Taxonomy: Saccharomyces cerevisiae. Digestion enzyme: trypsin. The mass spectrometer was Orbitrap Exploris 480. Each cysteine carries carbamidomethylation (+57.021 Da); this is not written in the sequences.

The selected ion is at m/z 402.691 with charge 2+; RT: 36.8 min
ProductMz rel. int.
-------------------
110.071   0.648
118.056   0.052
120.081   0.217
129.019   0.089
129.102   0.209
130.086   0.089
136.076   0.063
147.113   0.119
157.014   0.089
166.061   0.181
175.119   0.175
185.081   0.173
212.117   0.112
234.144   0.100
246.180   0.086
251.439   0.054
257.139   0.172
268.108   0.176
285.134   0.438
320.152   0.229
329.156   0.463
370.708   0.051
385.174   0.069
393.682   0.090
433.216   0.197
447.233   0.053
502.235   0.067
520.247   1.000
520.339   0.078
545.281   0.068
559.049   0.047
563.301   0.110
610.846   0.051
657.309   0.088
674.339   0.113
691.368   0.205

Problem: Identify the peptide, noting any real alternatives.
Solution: FHSGNSR, 95%

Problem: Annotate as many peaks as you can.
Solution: Imm-H at 110.071; Imm-F at 120.081; y1 at 175.119; a2 at 257.139; b2 at 285.134; y6-H2O++ at 320.152; y6++ at 329.156; precursor-H2O++ at 393.682; y4 at 433.216; y5-H2O at 502.235; y5 at 520.247; y6 at 657.309

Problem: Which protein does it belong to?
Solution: Uncharacterized protein YNR040W (YNR040W, P53736), residues 240 to 246.

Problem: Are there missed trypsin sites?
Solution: No, none.

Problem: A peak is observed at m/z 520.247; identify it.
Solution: The peak at m/z 520.247 belongs to y5, i.e. the last 5 residues (SGNSR), charge 1+.